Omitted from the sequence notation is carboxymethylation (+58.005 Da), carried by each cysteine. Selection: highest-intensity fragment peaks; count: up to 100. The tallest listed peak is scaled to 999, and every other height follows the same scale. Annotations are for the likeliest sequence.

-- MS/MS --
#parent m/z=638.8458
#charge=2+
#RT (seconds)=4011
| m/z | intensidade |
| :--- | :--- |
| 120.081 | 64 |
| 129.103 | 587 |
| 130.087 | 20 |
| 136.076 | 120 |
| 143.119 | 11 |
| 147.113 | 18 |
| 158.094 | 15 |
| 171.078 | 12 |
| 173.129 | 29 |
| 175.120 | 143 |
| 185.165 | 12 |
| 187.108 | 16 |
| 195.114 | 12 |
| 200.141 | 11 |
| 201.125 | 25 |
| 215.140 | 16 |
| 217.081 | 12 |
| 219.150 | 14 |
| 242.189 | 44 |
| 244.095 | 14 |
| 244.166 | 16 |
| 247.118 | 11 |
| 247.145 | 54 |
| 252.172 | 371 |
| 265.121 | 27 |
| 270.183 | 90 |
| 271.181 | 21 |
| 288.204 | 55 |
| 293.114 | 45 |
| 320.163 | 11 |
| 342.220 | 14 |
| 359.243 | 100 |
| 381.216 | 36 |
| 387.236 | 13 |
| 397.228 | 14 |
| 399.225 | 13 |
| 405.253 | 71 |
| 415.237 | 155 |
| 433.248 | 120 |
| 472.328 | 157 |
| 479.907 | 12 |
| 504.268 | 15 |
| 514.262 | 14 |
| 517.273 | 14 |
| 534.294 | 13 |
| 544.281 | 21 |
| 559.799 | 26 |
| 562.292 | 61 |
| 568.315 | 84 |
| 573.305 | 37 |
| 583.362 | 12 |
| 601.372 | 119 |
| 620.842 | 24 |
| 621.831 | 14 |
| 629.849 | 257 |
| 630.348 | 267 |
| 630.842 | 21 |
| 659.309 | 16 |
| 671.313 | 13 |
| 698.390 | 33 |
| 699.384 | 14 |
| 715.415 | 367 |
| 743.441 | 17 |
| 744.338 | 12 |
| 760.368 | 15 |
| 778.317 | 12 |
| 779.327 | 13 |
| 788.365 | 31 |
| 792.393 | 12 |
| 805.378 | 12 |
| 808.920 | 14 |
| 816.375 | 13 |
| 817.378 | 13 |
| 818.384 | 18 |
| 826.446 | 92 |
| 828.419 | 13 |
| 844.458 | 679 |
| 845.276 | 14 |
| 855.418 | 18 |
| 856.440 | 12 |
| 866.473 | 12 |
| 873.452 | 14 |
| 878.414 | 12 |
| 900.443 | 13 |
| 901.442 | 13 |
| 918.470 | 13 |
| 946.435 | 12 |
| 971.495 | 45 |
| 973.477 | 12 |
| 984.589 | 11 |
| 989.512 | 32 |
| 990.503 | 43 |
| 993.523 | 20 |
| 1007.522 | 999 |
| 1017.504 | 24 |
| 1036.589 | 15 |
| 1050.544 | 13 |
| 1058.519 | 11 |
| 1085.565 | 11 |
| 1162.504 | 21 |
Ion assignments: immonium Y 136.076; y1-NH3 158.094; y1 175.120; a2 242.189; internal EN 244.095; b2-H2O 252.172; internal YE-CO 265.121; b2 270.183; y2-NH3 271.181; y2 288.204; internal YE 293.114; y3-NH3 342.220; y3 359.243; a3 405.253; b3-H2O 415.237; b3 433.248; y4 472.328; y8²⁺ 504.268; a4 534.294; b4-H2O 544.281; y9-NH3²⁺ 559.799; b4 562.292; y9²⁺ 568.315; y5-H2O 583.362; y5 601.372; prec-H2O²⁺ 629.849; prec-NH3²⁺ 630.348; b5-NH3 659.309; y6-NH3 698.390; y6 715.415; b6 805.378; y7-H2O 826.446; y7 844.458; b7-H2O 900.443; b7-NH3 901.442; b7 918.470; b8-H2O 971.495; b8 989.512; y8-NH3 990.503; y8 1007.522; b9-NH3 1085.565
Possible sequences:
#1 [Formyl]-LKYENELALR - highly likely
Mods: formylation on the N-terminus
Elemental formula: C57H93N15O18
Monoisotopic mass: 1275.6823 Da
Precursor error: -4.1 ppm
Order not fixed by the main ion series: none

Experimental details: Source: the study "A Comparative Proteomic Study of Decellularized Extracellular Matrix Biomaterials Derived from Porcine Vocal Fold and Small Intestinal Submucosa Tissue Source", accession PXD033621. The sample was obtained from Sus scrofa. Vocal fold dECM made by NaCl lysis, nuclease and isopropanol washes, then cryomilling. Lysates run as a single stacking gel band, reduced with DTT, alkylated with iodoacetic acid, trypsin digested. Nano-LC C18 3 h gradient, Orbitrap Fusion, HCD top speed. Recorded for this sample: material: vocal fold; treatment: decellularized. Proteolysis was carried out with trypsin. Analysis was carried out on Orbitrap Fusion.